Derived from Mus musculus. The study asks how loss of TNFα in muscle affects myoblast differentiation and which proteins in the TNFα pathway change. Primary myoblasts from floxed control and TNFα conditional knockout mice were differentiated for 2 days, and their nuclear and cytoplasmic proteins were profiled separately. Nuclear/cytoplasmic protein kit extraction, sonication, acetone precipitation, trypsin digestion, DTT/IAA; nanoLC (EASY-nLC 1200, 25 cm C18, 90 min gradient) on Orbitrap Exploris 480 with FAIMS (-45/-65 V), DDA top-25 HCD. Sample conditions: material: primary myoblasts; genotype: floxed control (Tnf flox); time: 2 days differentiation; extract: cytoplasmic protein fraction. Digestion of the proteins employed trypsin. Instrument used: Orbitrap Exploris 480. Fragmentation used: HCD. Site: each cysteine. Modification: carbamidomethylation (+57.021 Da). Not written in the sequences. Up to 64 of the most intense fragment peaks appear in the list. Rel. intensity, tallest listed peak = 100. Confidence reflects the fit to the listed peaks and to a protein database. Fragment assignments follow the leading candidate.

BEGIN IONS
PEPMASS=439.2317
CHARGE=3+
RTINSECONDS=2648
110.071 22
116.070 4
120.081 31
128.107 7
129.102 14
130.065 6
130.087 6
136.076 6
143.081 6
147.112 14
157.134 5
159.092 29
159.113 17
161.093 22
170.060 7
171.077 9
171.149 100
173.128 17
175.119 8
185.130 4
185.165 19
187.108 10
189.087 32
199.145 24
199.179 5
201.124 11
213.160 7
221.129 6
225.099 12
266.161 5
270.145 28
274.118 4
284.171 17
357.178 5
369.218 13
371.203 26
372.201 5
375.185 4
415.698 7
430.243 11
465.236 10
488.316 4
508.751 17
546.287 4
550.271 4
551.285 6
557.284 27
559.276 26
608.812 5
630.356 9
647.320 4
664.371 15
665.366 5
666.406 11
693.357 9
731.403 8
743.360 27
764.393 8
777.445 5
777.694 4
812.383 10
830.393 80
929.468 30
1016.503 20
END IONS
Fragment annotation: 147.11 y1 | 284.17 y2 | 371.20 y3 | 557.28 y4 | 743.36 y5 | 830.39 y6 | 415.70 y6(2+) | 929.47 y7 | 465.24 y7(2+) | 1016.50 y8 | 508.75 y8(2+) | 559.28 y9(2+) | 608.81 y10(2+) | 199.15 b2 | 129.10 y1-H2O | 130.09 y1-NH3 | 266.16 y2-H2O | 270.15 y4-H2O(2+) | 812.38 y6-H2O | 550.27 y9-H2O(2+) | 369.22 b4-H2O | 171.15 a2 | 159.11 internal SV-CO | 161.09 internal TS-CO | 171.08 internal TS-H2O | 173.13 internal VT-CO | 187.11 internal SV | 189.09 internal TS | 201.12 internal VT | 225.10 internal SH | 274.12 internal SW | 375.19 internal TSVS | 110.07 imm H | 159.09 imm W
Leading candidate: VVTSVSWWSHK - 99%
Monoisotopic mass: 1314.6721 Da | Matched intensity: 75% | Cleavages seen: 10 of 10 | Organism: Mus musculus | Neutral mass: 1314.673 Da | Termini: one end was not made by the enzyme